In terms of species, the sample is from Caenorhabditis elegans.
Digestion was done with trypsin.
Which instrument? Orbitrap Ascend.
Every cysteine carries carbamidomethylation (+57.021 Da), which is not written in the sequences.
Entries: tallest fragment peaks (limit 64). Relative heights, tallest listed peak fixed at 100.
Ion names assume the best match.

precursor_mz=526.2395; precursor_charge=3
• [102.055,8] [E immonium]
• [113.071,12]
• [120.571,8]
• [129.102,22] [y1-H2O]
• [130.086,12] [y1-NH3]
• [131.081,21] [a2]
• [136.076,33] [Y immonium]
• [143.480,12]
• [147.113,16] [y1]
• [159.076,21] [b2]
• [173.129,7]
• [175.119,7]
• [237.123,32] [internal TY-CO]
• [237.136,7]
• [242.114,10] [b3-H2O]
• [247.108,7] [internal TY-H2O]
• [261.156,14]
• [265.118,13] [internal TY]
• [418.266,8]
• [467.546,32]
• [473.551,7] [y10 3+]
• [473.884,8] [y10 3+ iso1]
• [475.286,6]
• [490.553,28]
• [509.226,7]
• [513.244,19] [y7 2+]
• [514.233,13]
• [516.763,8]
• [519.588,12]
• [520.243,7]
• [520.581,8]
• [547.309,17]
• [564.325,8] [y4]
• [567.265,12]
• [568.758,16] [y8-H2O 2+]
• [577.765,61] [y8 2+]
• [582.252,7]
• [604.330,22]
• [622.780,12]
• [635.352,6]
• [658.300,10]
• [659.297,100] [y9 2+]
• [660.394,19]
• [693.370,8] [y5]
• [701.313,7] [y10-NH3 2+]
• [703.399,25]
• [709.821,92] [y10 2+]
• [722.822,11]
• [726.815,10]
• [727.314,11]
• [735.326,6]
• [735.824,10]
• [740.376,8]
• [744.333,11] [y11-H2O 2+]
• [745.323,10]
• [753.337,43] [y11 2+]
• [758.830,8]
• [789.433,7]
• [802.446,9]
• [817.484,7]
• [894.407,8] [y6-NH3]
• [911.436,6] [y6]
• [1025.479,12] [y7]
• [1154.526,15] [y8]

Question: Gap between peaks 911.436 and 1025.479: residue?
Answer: Peak-to-peak difference 114.043; matches asparagine (N), residue mass 114.043.

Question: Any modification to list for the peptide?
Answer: Yes. To report: dioxidation on W7.

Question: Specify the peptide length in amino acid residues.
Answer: A total of 12 residues.

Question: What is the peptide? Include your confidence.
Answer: ASTYENW(+31.99)ENRFK
Probability: 0.90
Other possibilities: none